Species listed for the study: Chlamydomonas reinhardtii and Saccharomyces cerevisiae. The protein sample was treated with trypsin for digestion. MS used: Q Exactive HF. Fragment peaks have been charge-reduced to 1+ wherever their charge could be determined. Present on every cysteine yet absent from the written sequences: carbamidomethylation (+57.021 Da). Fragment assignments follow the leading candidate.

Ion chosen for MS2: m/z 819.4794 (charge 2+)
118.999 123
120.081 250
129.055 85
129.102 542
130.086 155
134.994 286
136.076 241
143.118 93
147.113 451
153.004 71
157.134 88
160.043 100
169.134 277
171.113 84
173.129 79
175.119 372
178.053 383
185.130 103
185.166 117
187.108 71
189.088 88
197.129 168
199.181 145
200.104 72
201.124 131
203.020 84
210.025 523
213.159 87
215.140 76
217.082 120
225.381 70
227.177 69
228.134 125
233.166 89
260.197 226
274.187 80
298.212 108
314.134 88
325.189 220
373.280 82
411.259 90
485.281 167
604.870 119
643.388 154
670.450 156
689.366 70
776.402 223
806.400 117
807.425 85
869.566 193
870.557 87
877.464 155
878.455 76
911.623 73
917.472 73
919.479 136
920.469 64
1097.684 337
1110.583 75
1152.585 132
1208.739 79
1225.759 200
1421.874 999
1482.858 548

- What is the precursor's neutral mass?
  The value is 1636.944 Da, the product of (m/z − 1.00728) and 2.

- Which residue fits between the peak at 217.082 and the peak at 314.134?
  The residue matching the gap of 97.052 is proline (P), residue mass 97.053.

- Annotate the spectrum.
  {"y1 +K": 147.113, "y2 +L": 260.197, "y3 +I": 373.280, "y6 +PTV": 670.450, "y8 +LK": 911.623, "y10 +GE": 1097.684, "y11 +Q": 1225.759, "y13 +PV": 1421.874, "b2 +SE": 217.082, "b3 +P": 314.134, "y1-H2O": 129.102, "y1-NH3": 130.086, "y11-NH3": 1208.739, "y11-NH3++": 604.870, "a2": 189.088, "int PVQ": 325.189, "int PTVI": 411.259}

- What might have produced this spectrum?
  SEPVQGELKPTVILK (near certain)

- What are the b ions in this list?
  b2 and b3.

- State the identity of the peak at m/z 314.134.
  The ion at m/z 314.134 is b3, corresponding to the first 3 residues (SEP), charge 1+.

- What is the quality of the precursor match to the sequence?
  Calculation gives m/z 819.4773, hence an error of +2.6 ppm.

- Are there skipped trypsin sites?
  No missed cleavages.